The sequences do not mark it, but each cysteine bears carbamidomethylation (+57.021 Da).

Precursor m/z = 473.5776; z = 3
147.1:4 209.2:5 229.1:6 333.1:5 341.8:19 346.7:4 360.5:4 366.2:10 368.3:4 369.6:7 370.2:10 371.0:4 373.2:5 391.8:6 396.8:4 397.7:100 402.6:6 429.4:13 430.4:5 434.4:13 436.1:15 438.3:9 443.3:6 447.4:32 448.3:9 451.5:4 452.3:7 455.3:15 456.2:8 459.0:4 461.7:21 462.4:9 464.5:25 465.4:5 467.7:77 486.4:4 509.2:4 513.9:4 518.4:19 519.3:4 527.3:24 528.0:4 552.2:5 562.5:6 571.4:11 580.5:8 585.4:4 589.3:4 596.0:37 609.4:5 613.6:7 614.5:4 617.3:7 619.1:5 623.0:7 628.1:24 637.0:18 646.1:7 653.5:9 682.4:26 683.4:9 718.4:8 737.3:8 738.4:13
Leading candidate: LDHWGQPHSTIK, probability 0.99
Chemical formula: C64H95N19O18
Precursor mass error: +0.5 ppm
Share of listed intensity explained: 59%
Backbone bonds with an ion: 10 of 11
From protein: Beta-galactosidase (GLB1, P16278)
Residues: 274-285
Cleavage: one end was not made by the enzyme
Peak annotations:
- 147.1: y1
- 585.4: y5
- 682.4: y6
- 341.8: y6²⁺
- 434.4: y8²⁺
- 527.3: y9²⁺
- 596.0: y10²⁺
- 397.7: y10³⁺
- 653.5: y11²⁺
- 436.1: y11³⁺
- 229.1: b2
- 366.2: b3
- 552.2: b4
- 609.4: b5
- 737.3: b6
- 486.4: b8²⁺
- 580.5: b10²⁺
- 637.0: b11²⁺
- 518.4: y9-H2O²⁺
- 571.4: b10-H2O²⁺
- 628.1: b11-H2O²⁺
- 467.7: prec-H2O³⁺
- 683.4: y6+i

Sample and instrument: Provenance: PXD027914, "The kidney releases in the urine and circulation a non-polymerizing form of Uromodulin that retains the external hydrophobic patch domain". Source organism: Homo sapiens. Protease used: trypsin. Fragmented by CID. The fragment scans are low resolution (about ±0.5 m/z).